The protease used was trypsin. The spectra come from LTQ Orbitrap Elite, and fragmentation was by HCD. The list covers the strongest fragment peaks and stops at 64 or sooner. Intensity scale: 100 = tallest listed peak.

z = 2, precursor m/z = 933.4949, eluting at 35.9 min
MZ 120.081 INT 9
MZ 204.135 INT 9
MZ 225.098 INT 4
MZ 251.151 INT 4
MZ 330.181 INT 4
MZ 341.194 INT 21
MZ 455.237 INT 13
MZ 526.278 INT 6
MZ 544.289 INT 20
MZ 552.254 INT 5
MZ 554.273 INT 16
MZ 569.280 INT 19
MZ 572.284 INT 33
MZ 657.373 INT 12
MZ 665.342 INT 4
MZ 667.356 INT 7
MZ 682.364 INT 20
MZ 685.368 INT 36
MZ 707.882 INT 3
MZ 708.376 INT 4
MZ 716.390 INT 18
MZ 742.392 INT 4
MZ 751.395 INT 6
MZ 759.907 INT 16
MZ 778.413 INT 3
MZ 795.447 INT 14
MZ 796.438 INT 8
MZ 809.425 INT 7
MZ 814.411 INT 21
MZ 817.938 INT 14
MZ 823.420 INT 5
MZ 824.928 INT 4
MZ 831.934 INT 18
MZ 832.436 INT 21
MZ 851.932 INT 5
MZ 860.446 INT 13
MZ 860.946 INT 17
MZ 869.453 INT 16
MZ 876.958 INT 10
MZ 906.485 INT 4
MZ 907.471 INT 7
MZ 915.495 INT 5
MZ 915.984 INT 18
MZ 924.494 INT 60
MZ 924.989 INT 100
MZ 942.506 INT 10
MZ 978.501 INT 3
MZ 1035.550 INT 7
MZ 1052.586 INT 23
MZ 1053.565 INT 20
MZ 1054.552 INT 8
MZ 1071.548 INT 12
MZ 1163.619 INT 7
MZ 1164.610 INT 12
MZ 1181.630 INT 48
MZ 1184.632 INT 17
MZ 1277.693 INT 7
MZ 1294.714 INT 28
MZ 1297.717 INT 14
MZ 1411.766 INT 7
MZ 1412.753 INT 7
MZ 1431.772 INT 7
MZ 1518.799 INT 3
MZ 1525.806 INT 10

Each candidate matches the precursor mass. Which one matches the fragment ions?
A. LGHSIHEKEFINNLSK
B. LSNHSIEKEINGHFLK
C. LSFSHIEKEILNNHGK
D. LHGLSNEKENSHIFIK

Option C. Matching the b and y ions to the spectrum gives 2 for A, 4 for B, 26 for C and 3 for D.

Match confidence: 99%
Ion assignments: precursor-NH3++ = 924.989, y8+ = 924.494, y10+ = 1181.630, b6+ = 685.368, b5+ = 572.284, y11+ = 1294.714, y9+ = 1052.586, y3+ = 341.194, b7+ = 814.411, b14++ 13C = 832.436, a5+ = 544.289, y6+ = 682.364, y5+ = 569.280, y12++ = 716.390, b14++ = 831.934, b10+ = 1184.632, b15++ 13C = 860.946, y13++ = 759.907, b5-H2O+ = 554.273, b11+ = 1297.717, y7+ = 795.447, y4+ = 455.237, b15++ = 860.446, b9+ = 1071.548, a6+ = 657.373, y10-NH3+ = 1164.610, y15++ = 876.958, b13+ = 1525.806, b8+ = 942.506, imm F = 120.081, y2+ = 204.135, y8-NH3+ = 907.471, y12+ = 1431.772, y10-H2O+ = 1163.619, b12+ = 1411.766, y11-NH3+ = 1277.693, b6-H2O+ = 667.356, y13-NH3++ = 751.395, b14-NH3++ = 823.420, y5-NH3+ = 552.254, b15-NH3++ = 851.932, y8-H2O+ = 906.485, b3-H2O+ = 330.181, y6-NH3+ = 665.342, int(SH) = 225.098, y14-NH3++ = 824.928, int(HI) = 251.151, y12-NH3++ = 707.882, y13+ = 1518.799